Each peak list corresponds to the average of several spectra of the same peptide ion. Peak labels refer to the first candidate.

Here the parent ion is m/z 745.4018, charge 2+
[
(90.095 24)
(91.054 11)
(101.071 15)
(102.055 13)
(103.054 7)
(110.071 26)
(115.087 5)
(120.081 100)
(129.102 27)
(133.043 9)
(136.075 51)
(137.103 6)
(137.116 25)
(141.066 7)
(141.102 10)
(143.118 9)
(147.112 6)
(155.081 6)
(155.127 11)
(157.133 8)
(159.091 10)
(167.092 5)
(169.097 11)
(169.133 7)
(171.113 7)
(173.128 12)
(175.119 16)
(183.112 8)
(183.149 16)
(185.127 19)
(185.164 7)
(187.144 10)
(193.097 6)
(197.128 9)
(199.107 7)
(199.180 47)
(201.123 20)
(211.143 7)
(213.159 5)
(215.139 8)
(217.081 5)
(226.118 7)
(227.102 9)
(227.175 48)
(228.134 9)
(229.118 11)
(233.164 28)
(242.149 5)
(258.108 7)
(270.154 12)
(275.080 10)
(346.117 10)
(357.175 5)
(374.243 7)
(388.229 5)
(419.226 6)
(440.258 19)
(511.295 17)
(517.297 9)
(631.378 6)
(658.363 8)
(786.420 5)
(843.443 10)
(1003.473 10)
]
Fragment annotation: 155.127 = y1 | 270.154 = y2 | 440.258 = y4 | 511.295 = y5 | 658.363 = y6 | 786.420 = y8 | 843.443 = y9 | 1003.473 = y10 | 227.175 = b2 | 374.243 = b3 | 137.116 = y1-H2O | 199.180 = a2 | 242.149 = int. AGL | 275.080 = int. C(cam)GG | 346.117 = int. C(cam)GGA | 357.175 = int. AGLD | 120.081 = F immonium | 133.043 = C(cam) immonium
Peptide call: ILFIC(cam)GGAFAGLDK(+8)
Conf.: confident
Mods: carbamidomethylation on C5 and a heavy SILAC label on K14
Chemical formula: C63[13C]6H108N14[15N]2O18S
Theoretical neutral mass: 1488.7890 Da
Share of listed intensity explained: 41%
Protein match: ATP-dependent Clp protease ATP-binding subunit ClpX (clpX, P0A6H1)
Protein positions: 243-256
Species: Escherichia coli
Order taken from the database: G7-A8, G11-L12

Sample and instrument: Source organism: Escherichia coli. Precursors were fragmented using HCD.